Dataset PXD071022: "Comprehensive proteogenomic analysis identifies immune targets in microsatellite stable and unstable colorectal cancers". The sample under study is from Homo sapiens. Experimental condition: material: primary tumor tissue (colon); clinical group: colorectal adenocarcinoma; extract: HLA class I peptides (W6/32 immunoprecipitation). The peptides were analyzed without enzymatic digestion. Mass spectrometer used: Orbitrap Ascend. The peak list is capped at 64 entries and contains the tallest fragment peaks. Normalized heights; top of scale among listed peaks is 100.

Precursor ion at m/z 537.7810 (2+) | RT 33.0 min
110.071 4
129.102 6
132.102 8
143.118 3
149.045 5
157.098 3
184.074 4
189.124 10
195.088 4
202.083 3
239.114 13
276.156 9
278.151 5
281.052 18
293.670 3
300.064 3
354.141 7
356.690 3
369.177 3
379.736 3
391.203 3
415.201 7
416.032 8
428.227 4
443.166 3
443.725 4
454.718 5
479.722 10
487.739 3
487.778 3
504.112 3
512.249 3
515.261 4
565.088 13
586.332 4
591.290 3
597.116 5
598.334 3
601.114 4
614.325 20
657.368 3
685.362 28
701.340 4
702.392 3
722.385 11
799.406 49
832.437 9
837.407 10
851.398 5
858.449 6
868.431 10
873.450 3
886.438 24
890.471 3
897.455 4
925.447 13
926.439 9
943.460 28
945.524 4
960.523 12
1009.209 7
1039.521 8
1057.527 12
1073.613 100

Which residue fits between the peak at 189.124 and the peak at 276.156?
The match is serine (S): gap 87.032, residue mass 87.032.

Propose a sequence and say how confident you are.
SPSRSVANSGL, probability 0.99

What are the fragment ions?
y1 = 132.102, a2 = 157.098, y2 = 189.124, y3 = 276.156, b8-H2O^2+ = 391.203, b4 = 428.227, b9^2+ = 443.725, b5 = 515.261, a6 = 586.332, int(PSRSVA) = 598.334, b6 = 614.325, a7 = 657.368, b7 = 685.362, b8 = 799.406, a9 = 858.449, b9-H2O = 868.431, y9-NH3 = 873.450, b9 = 886.438, y9 = 890.471, b10-H2O = 925.447, b10-NH3 = 926.439, b10 = 943.460
Probably co-isolated: THDPLHQEV (2+, m/z 538.26): b2 = 239.114, b3 = 354.141, y4 = 512.249, b6 = 701.340, y6 = 722.385, y7 = 837.407